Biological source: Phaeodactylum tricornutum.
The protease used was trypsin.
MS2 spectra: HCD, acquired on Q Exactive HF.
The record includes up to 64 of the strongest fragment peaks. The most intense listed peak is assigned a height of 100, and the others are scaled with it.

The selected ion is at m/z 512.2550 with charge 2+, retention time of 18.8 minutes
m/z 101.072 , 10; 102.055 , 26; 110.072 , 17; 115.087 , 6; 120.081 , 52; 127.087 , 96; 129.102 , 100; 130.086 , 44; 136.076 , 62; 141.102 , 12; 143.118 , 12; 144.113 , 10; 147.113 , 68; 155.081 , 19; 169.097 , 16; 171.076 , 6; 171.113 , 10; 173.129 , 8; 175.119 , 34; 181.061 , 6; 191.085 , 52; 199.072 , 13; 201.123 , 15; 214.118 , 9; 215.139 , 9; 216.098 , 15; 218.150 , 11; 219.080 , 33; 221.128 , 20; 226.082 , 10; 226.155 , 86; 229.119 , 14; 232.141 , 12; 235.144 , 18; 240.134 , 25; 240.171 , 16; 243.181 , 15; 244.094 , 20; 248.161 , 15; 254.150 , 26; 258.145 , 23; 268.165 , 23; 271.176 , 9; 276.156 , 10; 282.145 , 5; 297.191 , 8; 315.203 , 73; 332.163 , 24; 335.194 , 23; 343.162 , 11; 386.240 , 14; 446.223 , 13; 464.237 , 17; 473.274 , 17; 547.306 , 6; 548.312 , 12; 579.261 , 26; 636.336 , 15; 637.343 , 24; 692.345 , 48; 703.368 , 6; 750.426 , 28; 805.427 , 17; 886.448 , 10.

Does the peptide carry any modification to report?
Yes. On the peptide: oxidation on M1.

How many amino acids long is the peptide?
9 residues in total.

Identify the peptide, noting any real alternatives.
M[+15.9949]AILDESTK [99%]

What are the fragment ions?
y1-H2O at 129.102, y1 at 147.113, a2 at 191.085, y6 at 692.345, y1-NH3 at 130.086, b2 at 219.080, Imm-E at 102.055, y5 at 579.261, b3 at 332.163, y3 at 335.194, b3-CH4SO at 268.165, b2-CH4SO at 155.081, y7 at 805.427, y4 at 464.237, y2 at 248.161, y4-H2O at 446.223